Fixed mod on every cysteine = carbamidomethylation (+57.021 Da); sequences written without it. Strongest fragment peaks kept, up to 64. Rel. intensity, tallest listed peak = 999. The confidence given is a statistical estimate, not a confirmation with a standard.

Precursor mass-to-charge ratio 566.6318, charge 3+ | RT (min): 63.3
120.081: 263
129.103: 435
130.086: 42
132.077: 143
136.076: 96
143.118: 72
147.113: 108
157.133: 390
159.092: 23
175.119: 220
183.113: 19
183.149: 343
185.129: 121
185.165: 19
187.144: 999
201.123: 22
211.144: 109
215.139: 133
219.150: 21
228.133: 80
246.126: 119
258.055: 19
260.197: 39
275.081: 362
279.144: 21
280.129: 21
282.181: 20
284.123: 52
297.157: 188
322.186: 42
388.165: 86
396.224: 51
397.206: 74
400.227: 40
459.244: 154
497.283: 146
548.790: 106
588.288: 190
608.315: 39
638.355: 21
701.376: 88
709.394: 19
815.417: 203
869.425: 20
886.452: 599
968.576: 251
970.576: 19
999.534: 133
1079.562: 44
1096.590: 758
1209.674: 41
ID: TLNCLPIANIEHFR
Certainty: very strong
Theoretical neutral mass: 1696.8719 Da
Intensity explained: 73%
Backbone bonds with an ion: 11 of 13
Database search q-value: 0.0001
Measured neutral mass: 1696.874 Da
Order taken from the database: T1-L2, N3-C4
Peak annotations: 120.081 immonium F; 157.133 internal IA-CO; 175.119 y1; 183.149 internal LP-CO; 185.129 internal IA; 187.144 a2; 211.144 internal LP; 215.139 b2; 228.133 internal LN; 275.081 internal NC; 282.181 internal PIA; 322.186 y2; 388.165 internal LNC; 396.224 internal PIAN; 459.244 y3; 548.790 y9²⁺; 588.288 y4; 701.376 y5; 815.417 y6; 869.425 y7-NH3; 886.452 y7; 999.534 y8; 1079.562 y9-NH3; 1096.590 y9; 1209.674 y10

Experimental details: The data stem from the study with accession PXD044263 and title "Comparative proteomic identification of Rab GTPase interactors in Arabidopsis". The sample derives from Arabidopsis thaliana. Liquid-grown seedling roots treated with NAA; DTSSP crosslinking, microsome solubilisation in CHAPS, anti-GFP magnetic bead co-IP; short SDS-PAGE, in-gel trypsin digestion; C18 nanoLC 60 min gradient, Q Exactive HF, top-12 HCD. Conditions of this sample: strain: Col-0; material: roots; treatment: naphthyl acetic acid; dose: 5 µM; time: 3 days after treatment (17 days growth); medium: 0.3x Murashige and Skoog, 1% sucrose, liquid; extract: anti-GFP co-immunoprecipitation of crosslinked microsomes. Protein digestion was performed with trypsin.